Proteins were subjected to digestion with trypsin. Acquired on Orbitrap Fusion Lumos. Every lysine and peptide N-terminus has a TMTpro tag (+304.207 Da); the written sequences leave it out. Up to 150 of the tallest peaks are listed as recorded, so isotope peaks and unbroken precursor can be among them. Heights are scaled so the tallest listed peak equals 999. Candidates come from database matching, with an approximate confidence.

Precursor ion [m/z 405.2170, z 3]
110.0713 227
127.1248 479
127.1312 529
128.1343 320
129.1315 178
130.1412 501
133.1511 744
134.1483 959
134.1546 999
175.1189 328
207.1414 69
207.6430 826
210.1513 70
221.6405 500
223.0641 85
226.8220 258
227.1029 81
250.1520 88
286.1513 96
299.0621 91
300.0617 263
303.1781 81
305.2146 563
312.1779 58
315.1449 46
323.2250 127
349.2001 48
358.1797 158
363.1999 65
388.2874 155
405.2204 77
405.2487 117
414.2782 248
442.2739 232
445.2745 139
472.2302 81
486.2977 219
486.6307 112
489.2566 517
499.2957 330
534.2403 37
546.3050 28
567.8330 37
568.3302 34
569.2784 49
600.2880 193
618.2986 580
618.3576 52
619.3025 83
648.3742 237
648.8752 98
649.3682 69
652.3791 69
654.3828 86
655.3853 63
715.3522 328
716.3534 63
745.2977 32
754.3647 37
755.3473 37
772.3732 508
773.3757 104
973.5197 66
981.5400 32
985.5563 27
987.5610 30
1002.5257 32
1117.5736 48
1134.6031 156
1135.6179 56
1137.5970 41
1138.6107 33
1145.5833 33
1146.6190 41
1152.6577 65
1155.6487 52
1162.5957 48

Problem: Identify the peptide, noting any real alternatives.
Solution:
#1 HGPEWQR	99%

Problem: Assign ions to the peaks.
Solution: y1+ +R at 175.1189, y2+ +Q at 303.1781, y3+ +W at 489.2566, y4+ +E at 618.2986, y5+ +P at 715.3522, y5++ at 358.1797, y6+ +G at 772.3732, b1+ +H at 442.2739, b1++ at 221.6405, b2+ +G at 499.2957, b2++ at 250.1520, b4++ +PE at 363.1999, y2-NH3+ at 286.1513, y3-NH3+ at 472.2302, y4-H2O+ at 600.2880, y6-H2O+ at 754.3647, y6-NH3+ at 755.3473, a1+ at 414.2782, precursor+++ at 405.2204, internal PE at 227.1029, internal WQ at 315.1449, immonium H at 110.0713, tag ion at 305.2146, reporter ion at 127.1248, reporter ion at 127.1312, reporter ion at 128.1343, reporter ion at 129.1315, reporter ion at 130.1412, reporter ion at 133.1511, reporter ion at 134.1483, reporter ion at 134.1546, y4+ isotope at 619.3025, y5+ isotope at 716.3534, y6+ isotope at 773.3757

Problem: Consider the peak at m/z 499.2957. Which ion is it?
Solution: That peak, m/z 499.2957, is b2+: the first 2 residues (HG), charge 1+.

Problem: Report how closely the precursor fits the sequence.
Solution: The expected m/z is 405.2181, making the error -2.7 ppm.